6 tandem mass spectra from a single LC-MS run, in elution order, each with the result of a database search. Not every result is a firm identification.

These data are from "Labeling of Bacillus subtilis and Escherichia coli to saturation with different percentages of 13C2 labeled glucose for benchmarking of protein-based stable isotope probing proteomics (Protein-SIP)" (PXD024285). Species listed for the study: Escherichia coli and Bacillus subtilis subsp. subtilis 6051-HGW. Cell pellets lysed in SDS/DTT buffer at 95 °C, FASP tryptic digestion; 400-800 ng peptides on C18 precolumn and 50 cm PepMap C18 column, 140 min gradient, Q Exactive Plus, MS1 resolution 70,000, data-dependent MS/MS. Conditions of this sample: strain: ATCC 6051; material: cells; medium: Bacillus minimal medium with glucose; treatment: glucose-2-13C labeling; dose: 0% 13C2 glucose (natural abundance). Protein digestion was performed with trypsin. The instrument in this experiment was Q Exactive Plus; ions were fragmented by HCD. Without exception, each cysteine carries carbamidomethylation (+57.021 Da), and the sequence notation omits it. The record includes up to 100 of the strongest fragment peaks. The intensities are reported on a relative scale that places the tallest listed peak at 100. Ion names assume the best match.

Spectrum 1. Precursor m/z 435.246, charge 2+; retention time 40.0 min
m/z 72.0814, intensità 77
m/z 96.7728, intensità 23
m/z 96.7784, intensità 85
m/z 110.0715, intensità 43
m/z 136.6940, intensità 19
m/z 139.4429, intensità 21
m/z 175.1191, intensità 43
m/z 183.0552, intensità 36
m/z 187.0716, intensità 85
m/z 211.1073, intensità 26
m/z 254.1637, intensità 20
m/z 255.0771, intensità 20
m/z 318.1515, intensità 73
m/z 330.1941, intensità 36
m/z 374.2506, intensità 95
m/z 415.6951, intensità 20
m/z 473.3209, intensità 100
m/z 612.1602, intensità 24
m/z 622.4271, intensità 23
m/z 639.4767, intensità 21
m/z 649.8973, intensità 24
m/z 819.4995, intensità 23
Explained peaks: y1+ +R (175.1191) | y3+ +AK (374.2506) | y4+ +V (473.3209) | y6++ +GE (330.1941) | b2+ +[Gln->pyro-Glu]-QV (211.1073) | internal GE (187.0716) | imm V (72.0814)
Possible peptides:
1. [Gln->pyro-Glu]-QVGEVAKR - moderate, 65%
2. other - very weak, 35%

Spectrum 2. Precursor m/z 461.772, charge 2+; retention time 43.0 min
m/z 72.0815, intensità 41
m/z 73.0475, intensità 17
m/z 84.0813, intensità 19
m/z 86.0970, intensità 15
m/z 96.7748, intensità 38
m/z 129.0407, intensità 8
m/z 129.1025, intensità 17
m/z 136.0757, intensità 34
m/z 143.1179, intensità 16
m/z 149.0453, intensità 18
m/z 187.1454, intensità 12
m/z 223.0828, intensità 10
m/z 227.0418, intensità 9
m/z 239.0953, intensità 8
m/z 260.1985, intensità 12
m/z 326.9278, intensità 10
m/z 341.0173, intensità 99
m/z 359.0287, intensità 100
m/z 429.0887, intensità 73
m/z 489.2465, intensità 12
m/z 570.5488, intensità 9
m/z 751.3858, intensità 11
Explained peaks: y2+ +IK (260.1985) | y1-H2O+ (129.1025) | imm K-NH3 (84.0813) | imm L/I (86.0970) | imm Y (136.0757)
Possible peptides:
1. KENYKIK - very weak, 25%
2. other - moderate, 75%

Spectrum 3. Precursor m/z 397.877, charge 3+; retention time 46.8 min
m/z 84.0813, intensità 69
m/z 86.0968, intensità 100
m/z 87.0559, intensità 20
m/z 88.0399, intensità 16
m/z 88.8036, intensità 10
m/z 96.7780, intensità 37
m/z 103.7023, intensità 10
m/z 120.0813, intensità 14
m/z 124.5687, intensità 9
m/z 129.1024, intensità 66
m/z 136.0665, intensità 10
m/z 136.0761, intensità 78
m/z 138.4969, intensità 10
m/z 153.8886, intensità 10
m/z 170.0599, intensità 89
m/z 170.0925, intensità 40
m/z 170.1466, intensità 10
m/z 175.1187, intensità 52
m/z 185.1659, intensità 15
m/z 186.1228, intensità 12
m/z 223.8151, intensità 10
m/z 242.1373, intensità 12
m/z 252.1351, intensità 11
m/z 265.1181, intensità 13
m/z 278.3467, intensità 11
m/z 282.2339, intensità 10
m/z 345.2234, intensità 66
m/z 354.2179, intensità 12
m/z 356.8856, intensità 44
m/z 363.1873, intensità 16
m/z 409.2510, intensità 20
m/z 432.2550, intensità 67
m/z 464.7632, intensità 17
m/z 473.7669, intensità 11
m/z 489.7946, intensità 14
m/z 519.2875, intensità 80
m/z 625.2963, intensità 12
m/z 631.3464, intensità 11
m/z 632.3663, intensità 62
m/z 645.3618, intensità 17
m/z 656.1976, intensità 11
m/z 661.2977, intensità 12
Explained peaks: none made
Possible peptides: unknown

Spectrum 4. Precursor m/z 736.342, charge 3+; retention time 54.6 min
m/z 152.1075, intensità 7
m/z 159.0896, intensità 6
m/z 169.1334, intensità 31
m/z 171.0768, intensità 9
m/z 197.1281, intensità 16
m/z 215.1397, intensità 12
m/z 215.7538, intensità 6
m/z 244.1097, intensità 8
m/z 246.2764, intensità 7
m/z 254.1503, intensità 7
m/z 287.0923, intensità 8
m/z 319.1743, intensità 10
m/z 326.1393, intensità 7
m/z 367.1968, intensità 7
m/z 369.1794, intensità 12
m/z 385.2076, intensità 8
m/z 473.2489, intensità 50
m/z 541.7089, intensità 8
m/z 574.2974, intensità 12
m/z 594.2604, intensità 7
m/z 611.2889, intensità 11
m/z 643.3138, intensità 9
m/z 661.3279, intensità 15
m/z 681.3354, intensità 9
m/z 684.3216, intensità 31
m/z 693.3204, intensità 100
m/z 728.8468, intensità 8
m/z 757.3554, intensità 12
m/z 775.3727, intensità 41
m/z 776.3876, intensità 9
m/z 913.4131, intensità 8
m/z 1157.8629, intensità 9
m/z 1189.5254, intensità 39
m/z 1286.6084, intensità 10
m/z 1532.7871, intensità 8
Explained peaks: none made
Possible peptides: no confident match

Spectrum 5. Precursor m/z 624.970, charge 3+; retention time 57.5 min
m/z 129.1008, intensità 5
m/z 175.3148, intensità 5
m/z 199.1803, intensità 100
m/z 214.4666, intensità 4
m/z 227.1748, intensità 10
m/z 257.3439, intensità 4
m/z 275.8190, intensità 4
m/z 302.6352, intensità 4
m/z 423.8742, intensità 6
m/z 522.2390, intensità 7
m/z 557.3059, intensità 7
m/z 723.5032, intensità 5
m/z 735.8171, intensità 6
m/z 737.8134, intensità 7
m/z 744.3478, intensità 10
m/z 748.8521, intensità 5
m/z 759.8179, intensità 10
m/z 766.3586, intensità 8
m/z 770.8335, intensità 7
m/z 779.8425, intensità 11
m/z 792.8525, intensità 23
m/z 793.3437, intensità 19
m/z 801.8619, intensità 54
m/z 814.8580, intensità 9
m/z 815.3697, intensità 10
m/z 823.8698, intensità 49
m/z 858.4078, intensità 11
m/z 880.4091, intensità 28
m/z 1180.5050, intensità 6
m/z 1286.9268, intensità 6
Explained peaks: none made
Possible peptides: unidentified

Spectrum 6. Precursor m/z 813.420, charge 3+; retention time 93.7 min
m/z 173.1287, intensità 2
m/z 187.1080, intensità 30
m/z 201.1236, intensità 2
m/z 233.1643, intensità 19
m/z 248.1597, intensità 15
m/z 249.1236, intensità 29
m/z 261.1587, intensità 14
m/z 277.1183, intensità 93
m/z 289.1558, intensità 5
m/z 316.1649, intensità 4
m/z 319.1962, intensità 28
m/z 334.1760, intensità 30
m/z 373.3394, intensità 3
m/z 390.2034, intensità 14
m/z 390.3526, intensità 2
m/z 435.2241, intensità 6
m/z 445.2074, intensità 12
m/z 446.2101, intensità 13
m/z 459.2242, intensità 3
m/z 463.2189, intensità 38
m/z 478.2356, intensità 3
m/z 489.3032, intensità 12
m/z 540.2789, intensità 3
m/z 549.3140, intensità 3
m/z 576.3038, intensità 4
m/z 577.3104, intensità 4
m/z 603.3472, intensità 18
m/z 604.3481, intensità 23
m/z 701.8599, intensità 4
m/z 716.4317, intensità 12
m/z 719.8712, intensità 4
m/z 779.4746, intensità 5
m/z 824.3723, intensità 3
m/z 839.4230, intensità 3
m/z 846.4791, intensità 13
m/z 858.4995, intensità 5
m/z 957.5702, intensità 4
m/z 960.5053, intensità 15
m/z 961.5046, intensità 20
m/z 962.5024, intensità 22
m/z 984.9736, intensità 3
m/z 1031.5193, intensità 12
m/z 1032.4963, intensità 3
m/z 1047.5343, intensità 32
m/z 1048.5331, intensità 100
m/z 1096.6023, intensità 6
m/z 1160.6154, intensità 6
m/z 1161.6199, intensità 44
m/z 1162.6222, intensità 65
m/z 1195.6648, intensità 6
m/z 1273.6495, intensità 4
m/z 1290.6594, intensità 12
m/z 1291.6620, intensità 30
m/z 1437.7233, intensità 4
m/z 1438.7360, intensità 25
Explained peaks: none made
Possible peptides: no reliable match
Some peaks fit a peptide that may have been co-isolated: SVFEISDEINGLATK (2+), giving b2+ (187.1080) | y2+ (248.1597) | y3+ (319.1962) | b3+ (334.1760) | b4+ (463.2189) | y5+ (489.3032) | b5+ (576.3038) | y6+ (603.3472) | y7+ (716.4317) | y9+ (960.5053) | y10+ (1047.5343) | y11+ (1160.6154)